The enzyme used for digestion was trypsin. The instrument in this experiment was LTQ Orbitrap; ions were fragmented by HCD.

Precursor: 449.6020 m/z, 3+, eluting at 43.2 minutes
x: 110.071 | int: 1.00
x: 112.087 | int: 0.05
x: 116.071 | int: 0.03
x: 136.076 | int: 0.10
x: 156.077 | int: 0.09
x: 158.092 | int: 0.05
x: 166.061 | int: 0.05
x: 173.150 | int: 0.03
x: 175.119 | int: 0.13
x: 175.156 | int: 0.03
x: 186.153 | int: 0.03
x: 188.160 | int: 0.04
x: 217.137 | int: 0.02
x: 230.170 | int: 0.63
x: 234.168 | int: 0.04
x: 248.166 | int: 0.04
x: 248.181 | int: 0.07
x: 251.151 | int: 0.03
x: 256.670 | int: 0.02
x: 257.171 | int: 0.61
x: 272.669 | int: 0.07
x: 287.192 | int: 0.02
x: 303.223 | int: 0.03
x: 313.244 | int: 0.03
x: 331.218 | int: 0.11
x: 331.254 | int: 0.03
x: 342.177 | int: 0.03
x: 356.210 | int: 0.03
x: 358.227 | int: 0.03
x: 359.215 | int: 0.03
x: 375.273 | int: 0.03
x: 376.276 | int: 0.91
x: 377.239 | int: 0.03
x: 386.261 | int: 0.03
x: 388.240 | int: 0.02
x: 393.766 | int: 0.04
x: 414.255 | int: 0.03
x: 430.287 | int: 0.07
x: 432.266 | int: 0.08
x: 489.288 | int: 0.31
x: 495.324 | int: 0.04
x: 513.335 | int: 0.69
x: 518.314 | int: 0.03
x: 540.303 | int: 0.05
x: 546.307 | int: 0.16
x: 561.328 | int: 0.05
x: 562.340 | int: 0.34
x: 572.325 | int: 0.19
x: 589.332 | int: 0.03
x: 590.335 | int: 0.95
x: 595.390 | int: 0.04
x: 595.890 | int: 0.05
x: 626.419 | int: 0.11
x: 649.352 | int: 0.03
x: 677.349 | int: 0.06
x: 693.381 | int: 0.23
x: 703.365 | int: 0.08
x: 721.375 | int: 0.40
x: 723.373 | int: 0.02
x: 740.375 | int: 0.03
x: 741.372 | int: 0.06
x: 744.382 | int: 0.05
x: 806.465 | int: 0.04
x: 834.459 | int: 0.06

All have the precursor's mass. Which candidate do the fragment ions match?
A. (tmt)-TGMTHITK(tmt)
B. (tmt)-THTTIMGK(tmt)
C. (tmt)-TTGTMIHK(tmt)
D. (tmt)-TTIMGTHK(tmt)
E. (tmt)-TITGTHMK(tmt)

C. In terms of matched b and y ions, the counts are 3 for A, 2 for B, 10 for C, 6 for D and 2 for E.

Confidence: firm
Assigned peaks: immonium H 110.071; whole tag 230.170; internal IH 251.151; y2^2 257.171; a1 303.223; b1 331.218; y1 376.276; b2-18 414.255; b2 432.266; b3 489.288; y2-18 495.324; y2 513.335; a4 562.340; b4-18 572.325; b4 590.335; y3 626.419; a5 693.381; b5-18 703.365; b5 721.375; a6 806.465; b6 834.459